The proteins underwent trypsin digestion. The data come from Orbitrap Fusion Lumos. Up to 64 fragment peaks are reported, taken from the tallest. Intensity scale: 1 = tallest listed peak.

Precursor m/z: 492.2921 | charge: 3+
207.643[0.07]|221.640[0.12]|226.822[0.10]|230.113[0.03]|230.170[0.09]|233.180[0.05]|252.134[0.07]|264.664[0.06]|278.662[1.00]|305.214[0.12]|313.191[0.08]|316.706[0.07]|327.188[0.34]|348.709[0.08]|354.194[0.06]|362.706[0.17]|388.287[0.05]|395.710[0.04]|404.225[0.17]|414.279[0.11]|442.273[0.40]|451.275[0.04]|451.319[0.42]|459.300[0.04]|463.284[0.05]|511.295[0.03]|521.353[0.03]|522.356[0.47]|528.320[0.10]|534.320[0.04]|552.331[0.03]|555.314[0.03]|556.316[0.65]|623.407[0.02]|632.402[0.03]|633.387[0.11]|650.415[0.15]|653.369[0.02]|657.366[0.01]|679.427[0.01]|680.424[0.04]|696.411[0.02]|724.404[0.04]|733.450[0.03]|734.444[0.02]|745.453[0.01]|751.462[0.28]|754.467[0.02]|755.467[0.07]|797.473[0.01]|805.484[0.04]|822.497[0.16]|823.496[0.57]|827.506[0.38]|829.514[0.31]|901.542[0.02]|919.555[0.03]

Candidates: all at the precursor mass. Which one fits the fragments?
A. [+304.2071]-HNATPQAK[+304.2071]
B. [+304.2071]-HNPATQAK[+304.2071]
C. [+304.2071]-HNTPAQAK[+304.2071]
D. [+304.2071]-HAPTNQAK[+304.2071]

Result: B, [+304.2071]-HNPATQAK[+304.2071]. A count of matched b and y ions gives 8 for A, 14 for B, 9 for C and 5 for D.

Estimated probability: 99%
Annotated peaks: 221.640 is b(1)^2+ | 230.113 is int TQ | 278.662 is b(2)^2+ | 305.214 is cleaved tag | 327.188 is b(3)^2+ | 354.194 is b(4)-NH3^2+ | 362.706 is b(4)^2+ | 404.225 is b(5)-H2O^2+ | 414.279 is a(1) | 442.273 is b(1) | 451.275 is y(6)-H2O^2+ | 451.319 is y(1) | 522.356 is y(2) | 528.320 is a(2) | 556.316 is b(2) | 632.402 is y(3)-H2O | 633.387 is y(3)-NH3 | 650.415 is y(3) | 653.369 is b(3) | 696.411 is a(4) | 724.404 is b(4) | 733.450 is y(4)-H2O | 751.462 is y(4) | 822.497 is y(5) | 901.542 is y(6)-H2O | 919.555 is y(6)